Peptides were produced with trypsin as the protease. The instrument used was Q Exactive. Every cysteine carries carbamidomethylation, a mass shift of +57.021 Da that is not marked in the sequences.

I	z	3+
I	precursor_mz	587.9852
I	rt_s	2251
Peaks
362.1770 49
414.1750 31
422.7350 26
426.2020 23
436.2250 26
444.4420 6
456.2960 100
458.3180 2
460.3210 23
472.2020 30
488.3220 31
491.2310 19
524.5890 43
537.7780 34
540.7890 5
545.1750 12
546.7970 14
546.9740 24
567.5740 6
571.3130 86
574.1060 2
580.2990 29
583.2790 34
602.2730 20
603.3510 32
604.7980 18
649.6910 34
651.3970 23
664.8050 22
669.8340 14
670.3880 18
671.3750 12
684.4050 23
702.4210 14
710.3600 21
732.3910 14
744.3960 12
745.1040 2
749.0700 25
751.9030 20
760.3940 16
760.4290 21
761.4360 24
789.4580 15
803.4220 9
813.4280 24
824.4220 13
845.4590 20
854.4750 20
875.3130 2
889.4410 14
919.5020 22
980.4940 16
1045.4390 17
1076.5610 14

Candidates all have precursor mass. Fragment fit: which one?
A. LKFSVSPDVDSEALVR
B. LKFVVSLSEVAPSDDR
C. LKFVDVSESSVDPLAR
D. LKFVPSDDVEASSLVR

C. Count of matched b and y ions: 0 for A, 1 for B, 9 for C and 1 for D.

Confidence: 99%
Fragment annotation: 456.30 [y4+], 571.31 [y5+], 670.39 [y6+], 422.74 [y8++], 580.30 [y11++], 488.32 [b4+], 603.35 [b5+], 702.42 [b6+], 789.46 [b7+], 684.41 [b6-H2O+], 537.78 [b10-H2O++]